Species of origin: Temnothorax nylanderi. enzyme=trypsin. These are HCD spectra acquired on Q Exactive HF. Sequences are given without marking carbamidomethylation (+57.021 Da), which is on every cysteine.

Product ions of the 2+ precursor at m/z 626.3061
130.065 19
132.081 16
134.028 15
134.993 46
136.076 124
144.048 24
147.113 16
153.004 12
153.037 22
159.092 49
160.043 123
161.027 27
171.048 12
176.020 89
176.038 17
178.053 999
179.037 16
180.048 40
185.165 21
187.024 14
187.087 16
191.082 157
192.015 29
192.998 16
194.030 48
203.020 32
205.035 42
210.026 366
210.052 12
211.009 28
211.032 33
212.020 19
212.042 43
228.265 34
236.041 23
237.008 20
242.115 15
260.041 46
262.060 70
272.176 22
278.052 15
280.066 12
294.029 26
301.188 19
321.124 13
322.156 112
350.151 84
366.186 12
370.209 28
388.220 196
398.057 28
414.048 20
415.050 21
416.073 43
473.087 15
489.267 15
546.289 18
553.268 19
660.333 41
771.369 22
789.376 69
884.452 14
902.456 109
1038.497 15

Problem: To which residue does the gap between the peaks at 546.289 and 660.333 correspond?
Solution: Subtraction gives 114.044, which matches the residue mass of asparagine (N) (114.043).

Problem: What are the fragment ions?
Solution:
- 147.113: y1
- 388.220: y4
- 489.267: y5
- 546.289: y6
- 660.333: y7
- 789.376: y8
- 902.456: y9
- 350.151: b2
- 370.209: y4-H2O
- 771.369: y8-H2O
- 884.452: y9-H2O
- 322.156: a2
- 242.115: PGS internal
- 136.076: imm. Y
- 159.092: imm. W

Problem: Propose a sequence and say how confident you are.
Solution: YWLENGTPGSK
ID confidence: 0.99

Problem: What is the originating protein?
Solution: Chitinase-like protein Idgf4 isoform X1 (LOC112468217, A0A6J1RFI2, Temnothorax curvispinosus), residues 346 to 356 (not unique: other genes encoding it, 1).

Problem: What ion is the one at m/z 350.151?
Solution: The m/z 350.151 peak is b2, meaning the first 2 residues (YW), charge 1+.